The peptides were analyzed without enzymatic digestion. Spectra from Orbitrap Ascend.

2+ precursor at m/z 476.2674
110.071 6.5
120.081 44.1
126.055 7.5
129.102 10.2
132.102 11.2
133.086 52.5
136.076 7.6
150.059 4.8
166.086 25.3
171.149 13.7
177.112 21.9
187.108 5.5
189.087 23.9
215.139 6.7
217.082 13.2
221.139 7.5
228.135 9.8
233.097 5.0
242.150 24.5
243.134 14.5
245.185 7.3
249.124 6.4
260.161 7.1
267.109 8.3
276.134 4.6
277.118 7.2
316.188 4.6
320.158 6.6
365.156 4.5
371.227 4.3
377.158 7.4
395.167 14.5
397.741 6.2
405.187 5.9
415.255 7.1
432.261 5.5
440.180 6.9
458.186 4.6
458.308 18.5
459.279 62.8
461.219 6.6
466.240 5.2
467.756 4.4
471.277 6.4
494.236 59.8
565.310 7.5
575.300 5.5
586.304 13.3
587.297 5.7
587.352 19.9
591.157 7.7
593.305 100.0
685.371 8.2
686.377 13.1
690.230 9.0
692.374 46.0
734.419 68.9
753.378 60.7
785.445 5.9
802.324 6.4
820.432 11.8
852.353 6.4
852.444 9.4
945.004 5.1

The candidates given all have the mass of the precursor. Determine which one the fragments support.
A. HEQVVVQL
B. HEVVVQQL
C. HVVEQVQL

Best fit: A
Series b and y, matched ions: 8 for A, 5 for B and 5 for C.

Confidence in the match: very strong
Fragment matches: 593.305 is b5, 494.236 is b4, 692.374 is b6, 242.150 is y2-H2O, 395.167 is b3, 243.134 is y2-NH3, 820.432 is b7, 132.102 is y1, 267.109 is b2, 565.310 is a5, 377.158 is b3-H2O, 260.161 is y2, 110.071 is imm. H, 575.300 is b5-H2O, 466.240 is a4, 467.756 is precursor-NH3++